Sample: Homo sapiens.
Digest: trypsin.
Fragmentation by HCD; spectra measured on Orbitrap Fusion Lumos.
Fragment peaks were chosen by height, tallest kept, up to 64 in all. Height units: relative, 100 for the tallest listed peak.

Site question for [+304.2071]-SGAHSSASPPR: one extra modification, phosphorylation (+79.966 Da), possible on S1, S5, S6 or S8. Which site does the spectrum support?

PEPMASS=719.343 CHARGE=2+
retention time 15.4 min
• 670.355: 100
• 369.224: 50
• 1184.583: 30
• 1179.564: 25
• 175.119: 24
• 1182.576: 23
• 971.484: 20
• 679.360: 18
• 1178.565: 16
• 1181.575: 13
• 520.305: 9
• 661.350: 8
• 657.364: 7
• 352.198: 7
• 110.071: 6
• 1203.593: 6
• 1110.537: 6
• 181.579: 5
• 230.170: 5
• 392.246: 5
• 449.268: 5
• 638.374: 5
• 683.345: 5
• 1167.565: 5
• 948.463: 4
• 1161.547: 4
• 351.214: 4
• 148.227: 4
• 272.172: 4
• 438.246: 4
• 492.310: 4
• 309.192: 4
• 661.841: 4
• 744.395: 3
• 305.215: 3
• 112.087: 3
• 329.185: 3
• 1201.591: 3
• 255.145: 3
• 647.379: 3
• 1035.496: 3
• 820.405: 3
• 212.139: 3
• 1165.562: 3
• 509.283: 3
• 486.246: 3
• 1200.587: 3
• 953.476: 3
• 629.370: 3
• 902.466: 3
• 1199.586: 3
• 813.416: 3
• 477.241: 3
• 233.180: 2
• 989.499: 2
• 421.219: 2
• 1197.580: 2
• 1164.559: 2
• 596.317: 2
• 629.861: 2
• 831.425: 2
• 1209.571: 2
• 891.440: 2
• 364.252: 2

The evidence from b6 at 831.425 and b7 at 902.466 fits S8 and not S6. S8, not S5, is consistent with b5 at 744.395, b6 at 831.425 and b7 at 902.466. The modification must be on S8, not on S1, to fit b1 at 392.246, b3 at 520.305 and b4 at 657.364. The site is S8: [+304.2071]-SGAHSSAS[+79.9663]PPR.

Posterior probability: 0.99
Ion assignments:
imm(H) 110.071
imm(R-NH3) 112.087
y1 175.119
y2-NH3 255.145
y2 272.172
cleaved tag 305.215
y3-H2O 351.214
y3-NH3 352.198
a1 364.252
y3 369.224
b1 392.246
y4-H3PO4 438.246
b2 449.268
b8-H3PO4++ 486.246
a3 492.310
y5-H3PO4 509.283
b3 520.305
y6-H3PO4 596.317
a4 629.370
b4 657.364
precursor-H3PO4++ 670.355
y7-H3PO4 683.345
b5 744.395
b6-H2O 813.416
y8-H3PO4 820.405
b6 831.425
y9-H3PO4 891.440
b7 902.466
y10-H3PO4 948.463
b8-H3PO4 971.484